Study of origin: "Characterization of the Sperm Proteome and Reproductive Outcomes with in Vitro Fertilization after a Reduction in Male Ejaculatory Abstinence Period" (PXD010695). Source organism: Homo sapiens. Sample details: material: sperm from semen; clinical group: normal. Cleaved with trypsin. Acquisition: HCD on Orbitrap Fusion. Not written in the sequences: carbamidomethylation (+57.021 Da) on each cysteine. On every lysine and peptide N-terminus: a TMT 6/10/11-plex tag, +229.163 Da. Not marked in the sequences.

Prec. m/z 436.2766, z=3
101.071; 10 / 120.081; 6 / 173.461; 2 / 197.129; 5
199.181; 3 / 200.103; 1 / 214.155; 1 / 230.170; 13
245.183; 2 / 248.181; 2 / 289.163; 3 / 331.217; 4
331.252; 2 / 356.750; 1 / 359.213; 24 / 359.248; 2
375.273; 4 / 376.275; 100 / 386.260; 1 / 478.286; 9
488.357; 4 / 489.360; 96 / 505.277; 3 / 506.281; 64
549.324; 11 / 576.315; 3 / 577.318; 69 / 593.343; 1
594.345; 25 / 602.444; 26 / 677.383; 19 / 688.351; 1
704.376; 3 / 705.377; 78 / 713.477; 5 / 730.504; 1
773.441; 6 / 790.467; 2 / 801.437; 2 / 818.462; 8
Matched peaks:
immonium Q	101.071
immonium F	120.081
int AQ	200.103
cleaved tag	230.170
y2^2+	245.183
a1	331.217
b1	359.213
y1-17	359.248
y1	376.275
a2	478.286
y2	489.360
b2	506.281
a3	549.324
b3	577.318
y3	602.444
a4	677.383
b4-17	688.351
b4	705.377
y4-17	713.477
y4	730.504
a5	790.467
b5-17	801.437
b5	818.462
Shortlist:
* EFAQIIK (70%)
* EFAQLIK (25%)
These differ only by I and L, which have the same mass.
Neutral mass: 1305.808 Da